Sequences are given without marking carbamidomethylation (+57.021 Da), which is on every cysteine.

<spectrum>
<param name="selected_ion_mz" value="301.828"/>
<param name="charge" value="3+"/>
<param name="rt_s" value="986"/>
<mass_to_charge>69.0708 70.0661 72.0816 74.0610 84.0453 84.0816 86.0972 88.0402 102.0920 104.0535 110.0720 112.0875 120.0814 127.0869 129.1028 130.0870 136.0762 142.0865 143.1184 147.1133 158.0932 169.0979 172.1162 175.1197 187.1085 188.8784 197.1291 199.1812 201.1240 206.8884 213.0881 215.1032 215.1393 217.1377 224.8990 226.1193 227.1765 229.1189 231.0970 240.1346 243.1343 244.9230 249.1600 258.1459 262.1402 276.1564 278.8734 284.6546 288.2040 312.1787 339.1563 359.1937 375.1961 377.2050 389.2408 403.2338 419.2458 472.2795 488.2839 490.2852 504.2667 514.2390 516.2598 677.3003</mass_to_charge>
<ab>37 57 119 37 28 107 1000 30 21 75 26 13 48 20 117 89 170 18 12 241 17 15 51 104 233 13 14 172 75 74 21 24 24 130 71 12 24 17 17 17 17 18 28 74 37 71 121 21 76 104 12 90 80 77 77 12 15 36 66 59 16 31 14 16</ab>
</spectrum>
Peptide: IIYSDHR
Reliability: 80%
Measured neutral mass: 902.462 Da
Annotation: immonium L/I (86.0972), immonium D (88.0402), immonium H (110.0720), immonium R-NH3 (112.0875), immonium Y (136.0762), y1-NH3 (158.0932), y1 (175.1197), a2 (199.1812), b2 (227.1765), y2 (312.1787), y5++ (339.1563), y4 (514.2390), y5 (677.3003)

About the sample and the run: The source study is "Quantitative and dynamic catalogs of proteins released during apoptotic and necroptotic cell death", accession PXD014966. The biological source of the sample is Homo sapiens. The sample: time: 7 h; method: label-free. Cleavage enzyme: trypsin. Fragmentation = HCD.